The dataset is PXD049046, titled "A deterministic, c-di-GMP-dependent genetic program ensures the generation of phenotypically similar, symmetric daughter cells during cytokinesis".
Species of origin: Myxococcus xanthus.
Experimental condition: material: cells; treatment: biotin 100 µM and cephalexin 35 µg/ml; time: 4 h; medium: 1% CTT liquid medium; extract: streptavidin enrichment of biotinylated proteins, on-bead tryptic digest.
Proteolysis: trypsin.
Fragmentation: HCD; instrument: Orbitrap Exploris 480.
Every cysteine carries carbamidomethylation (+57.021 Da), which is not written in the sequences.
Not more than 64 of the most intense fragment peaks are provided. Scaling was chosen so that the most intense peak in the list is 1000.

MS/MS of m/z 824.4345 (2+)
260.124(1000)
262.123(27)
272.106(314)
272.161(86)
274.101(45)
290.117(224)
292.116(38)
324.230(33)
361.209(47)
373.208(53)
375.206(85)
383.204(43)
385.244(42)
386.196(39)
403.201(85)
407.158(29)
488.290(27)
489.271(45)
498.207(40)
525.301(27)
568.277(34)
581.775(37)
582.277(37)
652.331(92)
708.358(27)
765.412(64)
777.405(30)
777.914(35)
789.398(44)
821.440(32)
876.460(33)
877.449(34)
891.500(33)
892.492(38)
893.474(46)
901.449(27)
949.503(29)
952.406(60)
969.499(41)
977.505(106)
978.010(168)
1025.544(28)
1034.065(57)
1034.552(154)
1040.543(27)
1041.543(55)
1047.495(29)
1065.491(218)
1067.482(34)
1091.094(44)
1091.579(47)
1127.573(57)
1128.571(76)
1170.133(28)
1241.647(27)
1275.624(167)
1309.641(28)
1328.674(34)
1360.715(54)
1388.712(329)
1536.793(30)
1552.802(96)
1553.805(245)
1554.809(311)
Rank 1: VMGGVLGGTVFKEK[Biotin] [30%]; else VMGGVLGGTVFK[Biotin]EK [10%]
Localization is not certain.
Fragment annotation (top candidate): {"777.405": "y4", "876.460": "y5", "977.505": "y6", "1034.552": "y7", "1360.715": "y11"}